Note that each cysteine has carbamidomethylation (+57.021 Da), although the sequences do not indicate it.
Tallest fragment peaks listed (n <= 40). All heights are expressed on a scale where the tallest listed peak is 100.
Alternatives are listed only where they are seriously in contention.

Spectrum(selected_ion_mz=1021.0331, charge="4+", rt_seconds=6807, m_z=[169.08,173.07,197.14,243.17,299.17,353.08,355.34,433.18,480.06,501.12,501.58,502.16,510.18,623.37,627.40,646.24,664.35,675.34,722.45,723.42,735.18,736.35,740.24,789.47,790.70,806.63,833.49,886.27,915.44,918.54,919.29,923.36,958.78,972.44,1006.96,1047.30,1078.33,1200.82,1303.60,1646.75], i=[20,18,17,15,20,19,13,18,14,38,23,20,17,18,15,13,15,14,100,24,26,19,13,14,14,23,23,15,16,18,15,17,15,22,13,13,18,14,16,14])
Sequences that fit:
  KNPLGLVPVLETSLGQLIYESAITCEYLDEAYPEKK (fairly high)
Mods: only the fixed ones
Formula: C185H294N42O59S
Calculated monoisotopic mass: 4080.1017 Da
Matched intensity: 42%
Bond coverage: 11 of 35
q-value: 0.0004
Order not shown by the fragments: K1-N2, P3-G5, P8-V9, L10-S13, L14-Q16, L17-S21, A22-E30, P33-K36
Ions assigned: y4 (501.12); y5 (664.35); y6 (735.18); y15++ (915.44); b2 (243.17); b5 (510.18); b6 (623.37); b7 (722.45); b9 (918.54); b13++ (675.34); b16 (1646.75); y5-H2O (646.24); b7 iso1 (723.42)

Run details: Protease used: trypsin. Fragmentation technique: HCD. Fragments were measured at unit resolution, so match them within 0.5 m/z.